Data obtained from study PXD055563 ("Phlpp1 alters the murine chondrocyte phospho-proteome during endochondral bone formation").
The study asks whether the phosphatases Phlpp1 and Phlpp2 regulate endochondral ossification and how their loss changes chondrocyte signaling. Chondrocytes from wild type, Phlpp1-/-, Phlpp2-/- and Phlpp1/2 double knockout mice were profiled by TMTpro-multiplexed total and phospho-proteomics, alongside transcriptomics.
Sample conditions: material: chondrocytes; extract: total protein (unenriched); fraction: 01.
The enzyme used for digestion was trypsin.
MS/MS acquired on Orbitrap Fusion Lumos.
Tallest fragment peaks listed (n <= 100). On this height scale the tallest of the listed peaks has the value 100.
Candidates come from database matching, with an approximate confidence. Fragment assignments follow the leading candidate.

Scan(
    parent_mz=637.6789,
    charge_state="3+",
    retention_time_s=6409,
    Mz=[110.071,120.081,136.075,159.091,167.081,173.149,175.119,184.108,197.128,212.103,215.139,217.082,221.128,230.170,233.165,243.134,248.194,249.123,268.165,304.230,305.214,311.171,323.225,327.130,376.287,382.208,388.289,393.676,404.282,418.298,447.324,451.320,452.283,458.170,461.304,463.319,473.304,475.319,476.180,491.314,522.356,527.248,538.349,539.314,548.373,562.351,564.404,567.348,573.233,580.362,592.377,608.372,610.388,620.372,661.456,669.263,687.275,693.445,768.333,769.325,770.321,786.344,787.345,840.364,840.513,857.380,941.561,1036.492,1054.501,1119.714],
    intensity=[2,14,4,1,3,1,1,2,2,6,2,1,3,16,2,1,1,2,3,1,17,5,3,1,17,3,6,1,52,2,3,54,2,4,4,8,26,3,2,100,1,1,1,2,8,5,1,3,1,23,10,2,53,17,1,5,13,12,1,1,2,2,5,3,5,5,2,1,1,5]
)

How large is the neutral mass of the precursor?
The value is 1910.015 Da, the product of (m/z − 1.00728) and 3.

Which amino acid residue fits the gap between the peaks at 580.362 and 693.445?
The difference is 113.083, which corresponds to leucine or isoleucine (L/I), residue mass 113.084.

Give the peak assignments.
y1 = 451.320; y2 = 580.362; y3 = 693.445; y4 = 840.513; y5 = 941.561; b4 = 476.180; b5 = 573.233; b6 = 687.275; b7 = 786.344; b8 = 857.380; y2-H2O = 562.351; b4-H2O = 458.170; b6-H2O = 669.263; b7-H2O = 768.333; int. PNV = 311.171; int. DPN = 327.130; int. PNVA = 382.208; F immonium = 120.081; intact tag = 305.214

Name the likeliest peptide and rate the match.
QMTDPNVALTFLEK[TMTpro] - near certain, 99%